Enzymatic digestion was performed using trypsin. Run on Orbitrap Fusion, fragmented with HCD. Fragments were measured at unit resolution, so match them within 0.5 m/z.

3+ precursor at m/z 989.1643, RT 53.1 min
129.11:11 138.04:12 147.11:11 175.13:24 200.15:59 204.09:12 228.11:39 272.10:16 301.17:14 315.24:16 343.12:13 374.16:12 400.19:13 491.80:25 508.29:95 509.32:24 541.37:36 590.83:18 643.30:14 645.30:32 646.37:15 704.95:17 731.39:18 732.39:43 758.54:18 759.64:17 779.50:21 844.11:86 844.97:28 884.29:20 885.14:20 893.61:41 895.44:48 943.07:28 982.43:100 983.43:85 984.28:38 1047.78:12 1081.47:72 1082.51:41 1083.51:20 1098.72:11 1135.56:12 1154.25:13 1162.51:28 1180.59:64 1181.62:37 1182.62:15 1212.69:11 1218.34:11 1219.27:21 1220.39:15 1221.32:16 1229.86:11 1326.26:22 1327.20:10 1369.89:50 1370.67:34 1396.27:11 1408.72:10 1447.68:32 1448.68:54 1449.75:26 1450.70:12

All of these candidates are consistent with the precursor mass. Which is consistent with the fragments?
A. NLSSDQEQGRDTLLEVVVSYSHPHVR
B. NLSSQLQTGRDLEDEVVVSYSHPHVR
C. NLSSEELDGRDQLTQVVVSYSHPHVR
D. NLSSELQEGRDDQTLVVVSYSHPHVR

(B)
Count of matched b and y ions: 24 for A, 28 for B, 23 for C and 22 for D.

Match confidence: 0.99
What each peak is: y8 at 982.43; y4 at 508.29; b15^2+ at 844.11; y9 at 1081.47; y10 at 1180.59; a2 at 200.15; y24^2+ at 1369.89; y7 at 895.44; y6 at 732.39; y9 13C at 1082.51; b16^2+ at 893.61; b2 at 228.11; y10 13C at 1181.62; y9^2+ at 541.37; y5 at 645.30; y20^2+ or y10-H2O at 1162.51; b17^2+ at 943.07; y8^2+ at 491.80; y4 13C at 509.32; y1 at 175.13; y23^2+ at 1326.26; b14^2+ at 779.50; y10^2+ at 590.83; y12^2+ at 704.95; b3 at 315.24; y5 13C at 646.37; b6 at 643.30; y18^2+ at 1047.78; a4 at 374.16; b25^2+ at 1396.27; b22^2+ at 1229.86; y12 at 1408.72